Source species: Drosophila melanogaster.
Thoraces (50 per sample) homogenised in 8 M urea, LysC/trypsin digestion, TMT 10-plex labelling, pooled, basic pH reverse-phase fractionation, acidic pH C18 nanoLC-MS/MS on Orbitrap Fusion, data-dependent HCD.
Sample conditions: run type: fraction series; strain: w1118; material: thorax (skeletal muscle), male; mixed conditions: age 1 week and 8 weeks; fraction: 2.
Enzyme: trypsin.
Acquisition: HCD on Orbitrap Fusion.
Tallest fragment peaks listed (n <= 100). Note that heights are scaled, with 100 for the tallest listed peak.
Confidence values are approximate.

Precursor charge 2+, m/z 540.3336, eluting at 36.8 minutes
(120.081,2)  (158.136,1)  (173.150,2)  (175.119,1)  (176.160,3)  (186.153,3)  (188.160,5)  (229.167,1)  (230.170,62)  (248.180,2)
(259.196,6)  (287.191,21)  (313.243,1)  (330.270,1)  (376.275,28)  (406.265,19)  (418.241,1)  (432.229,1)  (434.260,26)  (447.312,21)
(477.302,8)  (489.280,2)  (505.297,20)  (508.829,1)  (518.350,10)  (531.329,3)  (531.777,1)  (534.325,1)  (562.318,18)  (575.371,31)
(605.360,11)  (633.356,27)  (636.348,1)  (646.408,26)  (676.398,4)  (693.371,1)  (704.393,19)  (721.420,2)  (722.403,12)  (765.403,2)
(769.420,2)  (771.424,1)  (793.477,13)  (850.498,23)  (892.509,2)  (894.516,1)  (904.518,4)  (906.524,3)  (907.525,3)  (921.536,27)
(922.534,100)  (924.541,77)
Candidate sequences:
1. [TMT6plex]-GFAGAAK[TMT6plex] (99%)
Modifications: a TMT 6/10/11-plex tag on the N-terminus and a TMT 6/10/11-plex tag on K7
Molecular formula: C44[13C]8H84N10[15N]2O12
Error: -1.3 ppm
Share of listed intensity explained: 56%
Bonds covered: 6 of 6
Observed mass: 1078.653 Da
Peaks accounted for: 120.081 -> immonium F, 230.170 -> cleaved tag, 259.196 -> a1, 287.191 -> b1, 376.275 -> y1, 406.265 -> a2, 434.260 -> b2, 447.312 -> y2, 477.302 -> a3, 505.297 -> b3, 518.350 -> y3, 531.329 -> precursor-H2O++, 534.325 -> a4, 562.318 -> b4, 575.371 -> y4, 605.360 -> a5, 633.356 -> b5, 646.408 -> y5, 676.398 -> a6, 704.393 -> b6, 793.477 -> y6